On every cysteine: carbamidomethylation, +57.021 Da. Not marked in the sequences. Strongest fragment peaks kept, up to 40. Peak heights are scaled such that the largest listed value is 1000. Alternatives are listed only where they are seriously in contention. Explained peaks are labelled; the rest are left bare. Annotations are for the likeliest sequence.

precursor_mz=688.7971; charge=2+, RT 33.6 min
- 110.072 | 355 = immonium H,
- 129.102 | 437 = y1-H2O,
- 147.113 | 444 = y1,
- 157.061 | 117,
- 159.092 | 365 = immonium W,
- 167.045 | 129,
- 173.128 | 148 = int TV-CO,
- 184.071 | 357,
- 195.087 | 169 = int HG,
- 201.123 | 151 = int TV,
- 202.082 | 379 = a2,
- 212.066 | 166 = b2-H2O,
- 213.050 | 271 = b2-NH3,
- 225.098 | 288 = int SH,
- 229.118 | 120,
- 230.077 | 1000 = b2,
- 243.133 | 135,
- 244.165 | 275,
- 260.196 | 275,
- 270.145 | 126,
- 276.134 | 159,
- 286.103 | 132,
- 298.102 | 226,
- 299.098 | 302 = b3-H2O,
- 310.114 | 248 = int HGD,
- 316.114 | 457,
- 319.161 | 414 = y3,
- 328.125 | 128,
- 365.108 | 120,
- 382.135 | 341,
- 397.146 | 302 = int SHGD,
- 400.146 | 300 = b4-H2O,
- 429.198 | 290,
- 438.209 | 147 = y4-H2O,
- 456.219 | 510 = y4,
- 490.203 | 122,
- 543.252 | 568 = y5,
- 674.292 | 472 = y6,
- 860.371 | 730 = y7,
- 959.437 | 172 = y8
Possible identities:
1. NDSTVWMSHGDK | 0.99
Modified residues: none; Calculated mass: 1375.5827 Da; Organism: Saccharomyces cerevisiae; Measured neutral mass: 1375.580 Da

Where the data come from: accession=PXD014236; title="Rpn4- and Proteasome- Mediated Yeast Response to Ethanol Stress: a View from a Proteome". Sample from Saccharomyces cerevisiae. Experimental condition: medium: YPD. Protein cleavage by trypsin. Source instrument: Q Exactive HF.